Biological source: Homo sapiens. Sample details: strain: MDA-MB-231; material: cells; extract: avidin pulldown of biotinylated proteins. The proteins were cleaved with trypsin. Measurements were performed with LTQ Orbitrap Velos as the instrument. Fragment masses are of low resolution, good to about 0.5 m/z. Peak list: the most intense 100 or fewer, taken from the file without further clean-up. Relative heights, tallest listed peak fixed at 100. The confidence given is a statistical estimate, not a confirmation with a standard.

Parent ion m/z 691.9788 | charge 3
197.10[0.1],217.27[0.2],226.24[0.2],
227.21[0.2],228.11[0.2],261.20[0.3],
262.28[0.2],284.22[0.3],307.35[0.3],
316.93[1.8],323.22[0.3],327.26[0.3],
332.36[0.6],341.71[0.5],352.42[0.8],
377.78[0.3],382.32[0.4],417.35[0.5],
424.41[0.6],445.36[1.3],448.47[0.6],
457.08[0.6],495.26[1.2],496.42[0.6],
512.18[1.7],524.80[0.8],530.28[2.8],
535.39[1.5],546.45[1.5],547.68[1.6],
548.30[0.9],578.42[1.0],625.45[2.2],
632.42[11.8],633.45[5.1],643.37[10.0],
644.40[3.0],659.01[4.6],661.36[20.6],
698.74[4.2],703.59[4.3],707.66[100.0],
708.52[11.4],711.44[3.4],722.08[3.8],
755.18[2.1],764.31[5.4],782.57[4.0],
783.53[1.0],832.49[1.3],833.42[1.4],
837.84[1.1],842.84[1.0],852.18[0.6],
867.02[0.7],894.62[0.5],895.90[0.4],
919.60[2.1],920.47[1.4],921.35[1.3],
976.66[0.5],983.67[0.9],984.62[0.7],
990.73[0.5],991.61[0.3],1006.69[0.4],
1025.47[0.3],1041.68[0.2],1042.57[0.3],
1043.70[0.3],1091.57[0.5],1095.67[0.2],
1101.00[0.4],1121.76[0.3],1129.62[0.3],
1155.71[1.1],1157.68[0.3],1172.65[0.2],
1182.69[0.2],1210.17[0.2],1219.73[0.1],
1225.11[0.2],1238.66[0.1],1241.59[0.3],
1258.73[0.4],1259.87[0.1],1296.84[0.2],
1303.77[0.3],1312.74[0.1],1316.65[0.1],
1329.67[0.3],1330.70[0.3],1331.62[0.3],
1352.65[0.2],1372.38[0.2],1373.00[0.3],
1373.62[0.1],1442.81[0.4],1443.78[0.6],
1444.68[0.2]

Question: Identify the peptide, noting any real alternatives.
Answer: SEDSELPPQTASEAPSEGSR (99%)

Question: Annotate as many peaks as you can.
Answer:
707.66 → y14(2+)
661.36 → b6
632.42 → y6
643.37 → b6-H2O
764.31 → y15(2+)
633.45 → y6 isotope
659.01 → y13(2+)
703.59 → y7
722.08 → b14(2+)
644.40 → b6-H2O isotope
530.28 → b5-H2O
755.18 → y15-H2O(2+)
919.60 → y9
920.47 → y9 isotope

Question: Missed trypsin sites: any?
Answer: There are none.

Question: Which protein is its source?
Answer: SH3 and PX domain-containing protein 2A (SH3PXD2A, Q5TCZ1), residues 797 to 816.